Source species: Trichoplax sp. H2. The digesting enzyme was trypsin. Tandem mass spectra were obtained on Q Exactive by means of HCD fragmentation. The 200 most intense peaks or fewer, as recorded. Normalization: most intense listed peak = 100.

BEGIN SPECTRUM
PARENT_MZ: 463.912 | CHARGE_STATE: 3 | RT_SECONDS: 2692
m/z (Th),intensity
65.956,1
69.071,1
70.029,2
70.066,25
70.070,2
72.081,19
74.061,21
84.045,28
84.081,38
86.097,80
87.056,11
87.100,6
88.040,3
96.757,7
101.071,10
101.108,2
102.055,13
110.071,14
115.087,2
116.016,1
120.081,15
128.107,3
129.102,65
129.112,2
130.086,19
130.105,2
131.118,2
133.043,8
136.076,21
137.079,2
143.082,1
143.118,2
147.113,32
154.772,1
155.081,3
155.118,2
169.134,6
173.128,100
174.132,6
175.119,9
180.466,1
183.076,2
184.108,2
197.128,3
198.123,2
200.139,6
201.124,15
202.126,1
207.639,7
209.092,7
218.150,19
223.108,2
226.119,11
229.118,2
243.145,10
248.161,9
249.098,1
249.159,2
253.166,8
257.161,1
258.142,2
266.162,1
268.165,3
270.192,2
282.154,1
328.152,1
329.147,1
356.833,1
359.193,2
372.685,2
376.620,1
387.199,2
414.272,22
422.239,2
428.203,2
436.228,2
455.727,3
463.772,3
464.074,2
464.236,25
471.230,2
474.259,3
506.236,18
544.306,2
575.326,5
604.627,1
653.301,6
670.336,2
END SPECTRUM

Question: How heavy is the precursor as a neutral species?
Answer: Neutral mass: 1388.714 Da; formula: (m/z − 1.00728) × 3.

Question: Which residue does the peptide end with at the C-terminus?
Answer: K (lysine).

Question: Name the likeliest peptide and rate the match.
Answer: SLNKTEDSTPVAK
Confidence: 98%
Competing matches: none in contention

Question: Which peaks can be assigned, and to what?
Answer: P immonium = 70.066; V immonium = 72.081; y1^2+ = 74.061; E-H2O immonium = 84.045; K-NH3 immonium = 84.081; L/I immonium = 86.097; N immonium = 87.056; L/I immonium isotope = 87.100; D immonium = 88.040; K immonium = 101.108; E immonium = 102.055; y1-H2O = 129.102; y1-NH3 = 130.086; y1-H2O isotope = 130.105; y1 = 147.113; int. PV-CO = 169.134; a2 = 173.128; a2 isotope = 174.132; int. PV = 197.128; y2-H2O = 200.139; b2 = 201.124; b2 isotope = 202.126; y4^2+ = 207.639; y2 = 218.150; int. NK = 243.145; y5-H2O^2+ = 249.159; int. PVA = 268.165; y7^2+ = 359.193; y4 = 414.272; b5 = 544.306